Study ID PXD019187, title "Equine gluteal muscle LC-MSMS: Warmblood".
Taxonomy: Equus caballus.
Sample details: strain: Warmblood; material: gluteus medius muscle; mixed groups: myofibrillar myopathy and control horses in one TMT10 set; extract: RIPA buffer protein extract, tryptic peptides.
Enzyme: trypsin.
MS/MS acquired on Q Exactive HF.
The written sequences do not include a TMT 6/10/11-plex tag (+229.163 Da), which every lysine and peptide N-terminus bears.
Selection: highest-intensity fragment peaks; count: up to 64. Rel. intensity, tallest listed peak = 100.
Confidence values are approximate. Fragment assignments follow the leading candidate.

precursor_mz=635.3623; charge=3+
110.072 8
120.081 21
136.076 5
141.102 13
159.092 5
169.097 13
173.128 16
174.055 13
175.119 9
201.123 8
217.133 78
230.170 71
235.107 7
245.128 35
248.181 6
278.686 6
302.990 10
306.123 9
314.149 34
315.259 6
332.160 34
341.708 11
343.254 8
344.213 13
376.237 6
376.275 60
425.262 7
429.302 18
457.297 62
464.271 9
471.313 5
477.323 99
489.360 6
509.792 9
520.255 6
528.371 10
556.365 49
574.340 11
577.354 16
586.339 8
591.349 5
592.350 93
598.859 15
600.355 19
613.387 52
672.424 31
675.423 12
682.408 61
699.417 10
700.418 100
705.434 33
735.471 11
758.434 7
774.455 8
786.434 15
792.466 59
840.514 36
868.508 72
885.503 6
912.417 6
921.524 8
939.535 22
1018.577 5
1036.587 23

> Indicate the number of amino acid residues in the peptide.
Residues: 15.

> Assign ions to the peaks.
immonium F at 120.081, internal PA-CO at 141.102, internal PA at 169.097, internal SI-CO at 173.128, internal SI at 201.123, internal PF-CO at 217.133, cleaved tag at 230.170, internal FS at 235.107, internal PF at 245.128, internal PFS-H2O at 314.149, internal PFS at 332.160, b2 at 344.213, y1 at 376.275, a3 at 429.302, b3 at 457.297, y2 at 477.323, y7-H2O++ at 509.792, a4 at 528.371, b4 at 556.365, y3-H2O at 574.340, y3 at 592.350, b5 at 613.387, a6 at 672.424, b6-H2O at 682.408, b6 at 700.418, y4 at 705.434, y5-H2O at 774.455, y5 at 792.466, a8 at 840.514, b8 at 868.508, y6-H2O at 921.524, y6 at 939.535, y7-H2O at 1018.577, y7 at 1036.587

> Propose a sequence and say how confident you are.
GGLVGSPAPFSIDTK
Confidence: firm, 99%

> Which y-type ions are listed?
y1, y2, y3, y4, y5, y6 and y7.